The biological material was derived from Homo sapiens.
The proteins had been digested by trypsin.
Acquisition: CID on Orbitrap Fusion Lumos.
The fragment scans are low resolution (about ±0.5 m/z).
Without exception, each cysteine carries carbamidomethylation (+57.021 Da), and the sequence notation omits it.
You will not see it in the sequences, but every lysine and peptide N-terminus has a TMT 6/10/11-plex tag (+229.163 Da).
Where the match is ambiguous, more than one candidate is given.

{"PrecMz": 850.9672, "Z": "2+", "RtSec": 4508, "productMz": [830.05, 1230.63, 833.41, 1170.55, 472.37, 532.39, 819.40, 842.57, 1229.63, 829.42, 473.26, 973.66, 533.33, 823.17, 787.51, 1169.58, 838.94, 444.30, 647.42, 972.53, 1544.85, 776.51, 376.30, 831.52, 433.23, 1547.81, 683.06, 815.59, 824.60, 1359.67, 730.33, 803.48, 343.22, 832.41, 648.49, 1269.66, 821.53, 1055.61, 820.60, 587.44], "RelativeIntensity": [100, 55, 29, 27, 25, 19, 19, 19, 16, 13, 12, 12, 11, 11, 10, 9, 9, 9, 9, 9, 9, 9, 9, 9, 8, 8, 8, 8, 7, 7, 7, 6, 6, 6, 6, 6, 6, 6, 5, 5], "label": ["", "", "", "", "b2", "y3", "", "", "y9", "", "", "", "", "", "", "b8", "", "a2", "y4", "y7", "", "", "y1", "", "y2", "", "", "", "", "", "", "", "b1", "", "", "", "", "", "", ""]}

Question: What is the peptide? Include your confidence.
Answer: LEPCPEVDVGK
Confidence in the match: 99%

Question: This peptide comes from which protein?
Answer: Oligophrenin-1 (OPHN1, O60890), residues 662 to 672.

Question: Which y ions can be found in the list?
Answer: y1, y2, y3, y4, y7 and y9.

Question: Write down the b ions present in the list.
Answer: b1, b2 and b8.